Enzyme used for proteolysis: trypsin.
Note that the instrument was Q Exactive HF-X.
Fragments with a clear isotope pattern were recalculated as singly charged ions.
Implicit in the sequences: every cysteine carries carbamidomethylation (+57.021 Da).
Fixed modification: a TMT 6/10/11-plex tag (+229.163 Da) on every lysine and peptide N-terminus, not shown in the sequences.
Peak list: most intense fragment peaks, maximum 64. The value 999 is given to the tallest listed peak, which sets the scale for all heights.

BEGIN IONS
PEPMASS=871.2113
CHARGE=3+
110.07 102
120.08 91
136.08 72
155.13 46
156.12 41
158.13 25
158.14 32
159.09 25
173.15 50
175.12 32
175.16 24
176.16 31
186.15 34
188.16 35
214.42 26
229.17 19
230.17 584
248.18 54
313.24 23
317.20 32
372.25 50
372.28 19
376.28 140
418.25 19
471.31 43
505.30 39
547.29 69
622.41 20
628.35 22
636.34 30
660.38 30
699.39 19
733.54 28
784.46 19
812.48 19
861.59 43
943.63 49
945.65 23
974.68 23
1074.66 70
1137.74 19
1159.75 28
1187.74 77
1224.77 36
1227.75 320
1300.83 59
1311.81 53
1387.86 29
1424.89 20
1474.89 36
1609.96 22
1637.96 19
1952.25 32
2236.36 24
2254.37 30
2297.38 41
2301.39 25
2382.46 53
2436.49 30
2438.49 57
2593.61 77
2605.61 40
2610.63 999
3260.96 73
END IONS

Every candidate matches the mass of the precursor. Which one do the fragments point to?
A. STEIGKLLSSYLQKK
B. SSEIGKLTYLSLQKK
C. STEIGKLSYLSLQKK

Answer: A
b and y ions matched to peaks: 20 for A, 7 for B and 14 for C.

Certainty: near certain, 99%
What each peak is:
  136.08 Imm-Y
  230.17 cleaved tag
  317.20 b1
  376.28 y1
  418.25 b2
  547.29 b3
  660.38 b4
  699.39 b5-H2O
  733.54 y2
  861.59 y3
  974.68 y4
  1074.66 b6
  1137.74 y5
  1159.75 a7
  1187.74 b7
  1224.77 y6
  1300.83 b8
  1311.81 y7
  1387.86 b9
  1424.89 y8
  1474.89 b10
  1609.96 a11
  1637.96 b11
  1952.25 y11
  2236.36 b14